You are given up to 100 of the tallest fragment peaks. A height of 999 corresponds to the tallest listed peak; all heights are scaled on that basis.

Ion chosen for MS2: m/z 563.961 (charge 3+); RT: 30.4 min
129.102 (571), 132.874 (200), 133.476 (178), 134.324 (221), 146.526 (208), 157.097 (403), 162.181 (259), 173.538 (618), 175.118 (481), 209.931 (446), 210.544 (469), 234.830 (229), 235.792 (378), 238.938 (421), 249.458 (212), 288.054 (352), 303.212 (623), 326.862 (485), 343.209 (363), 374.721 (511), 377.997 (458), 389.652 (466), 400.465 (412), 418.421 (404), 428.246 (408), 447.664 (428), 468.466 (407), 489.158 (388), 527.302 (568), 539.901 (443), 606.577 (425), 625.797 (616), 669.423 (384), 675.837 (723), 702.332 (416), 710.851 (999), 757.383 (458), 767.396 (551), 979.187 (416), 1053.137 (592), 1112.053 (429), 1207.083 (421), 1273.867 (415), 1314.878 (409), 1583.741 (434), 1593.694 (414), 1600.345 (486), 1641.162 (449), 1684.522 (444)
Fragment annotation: [(175.118, "y1 +R"), (303.212, "y2 +K"), (527.302, "y4 +SH"), (757.383, "y6 +ET"), (710.851, "y12^2"), (767.396, "y13^2 +L"), (157.097, "b2 +GV"), (625.797, "b12^2"), (702.332, "y12-NH3^2"), (129.102, "a2"), (343.209, "VSR internal")]
Candidates:
  GVLAVVSRC(+47.98)ETSHKR [medium, 80%]
  other [very low, 20%]
Neutral mass: 1688.861 Da

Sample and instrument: Proteolytic enzyme: trypsin. Instrument of acquisition: Orbitrap Fusion.